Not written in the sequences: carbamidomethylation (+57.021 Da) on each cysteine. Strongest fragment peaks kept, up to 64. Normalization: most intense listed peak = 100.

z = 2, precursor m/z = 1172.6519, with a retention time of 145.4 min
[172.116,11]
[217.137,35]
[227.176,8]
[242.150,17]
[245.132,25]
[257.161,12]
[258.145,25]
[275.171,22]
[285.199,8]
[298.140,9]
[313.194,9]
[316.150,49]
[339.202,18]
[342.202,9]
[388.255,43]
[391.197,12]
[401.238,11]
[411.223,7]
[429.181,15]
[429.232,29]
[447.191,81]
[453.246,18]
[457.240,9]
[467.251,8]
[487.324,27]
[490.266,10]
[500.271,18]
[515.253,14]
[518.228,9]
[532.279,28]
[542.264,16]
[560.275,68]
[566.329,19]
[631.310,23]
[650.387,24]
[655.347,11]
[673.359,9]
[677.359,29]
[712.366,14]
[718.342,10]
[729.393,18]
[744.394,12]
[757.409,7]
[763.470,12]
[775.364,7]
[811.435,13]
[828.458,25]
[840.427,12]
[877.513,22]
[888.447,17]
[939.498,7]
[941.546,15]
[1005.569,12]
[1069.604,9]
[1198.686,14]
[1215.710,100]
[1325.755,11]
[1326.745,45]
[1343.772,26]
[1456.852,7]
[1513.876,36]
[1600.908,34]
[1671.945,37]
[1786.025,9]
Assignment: MISDLIASGIQPLQNLYVIQK, probability 99%
Theoretical neutral mass: 2343.2872 Da
Error: +0.9 ppm
Bonds covered: 16 of 20
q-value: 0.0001
Taxon: Sparus aurata
Observed mass: 2343.289 Da
Fragment annotation: {"a2": 217.137, "internal LI": 227.176, "internal IQ": 242.150, "b2": 245.132, "y2-H2O": 257.161, "y2-NH3": 258.145, "y2": 275.171, "internal ISD-H2O": 298.140, "internal ISD": 316.150, "internal IQP": 339.202, "internal DLI": 342.202, "y3": 388.255, "internal NLY": 391.197, "b4-H2O": 429.181, "internal ISDL": 429.232, "b4": 447.191, "internal PLQN": 453.246, "y4": 487.324, "internal NLYV": 490.266, "a5": 532.279, "b5-H2O": 542.264, "b5": 560.275, "internal PLQNL": 566.329, "y5": 650.387, "b6-H2O": 655.347, "b6": 673.359, "internal PLQNLY": 729.393, "b7": 744.394, "y6": 763.470, "y7": 877.513, "b9": 888.447, "y8": 1005.569, "y10-NH3": 1198.686, "y10": 1215.710, "y11-NH3": 1326.745, "y11": 1343.772, "y12": 1456.852, "y13": 1513.876, "y14": 1600.908, "y15": 1671.945}

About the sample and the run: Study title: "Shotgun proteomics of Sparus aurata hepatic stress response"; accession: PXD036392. Taxonomy: Sparus aurata. The sample: material: liver; trial: net handling; time: 45 days. Digestion of the proteins employed trypsin. The spectra were recorded on Q Exactive.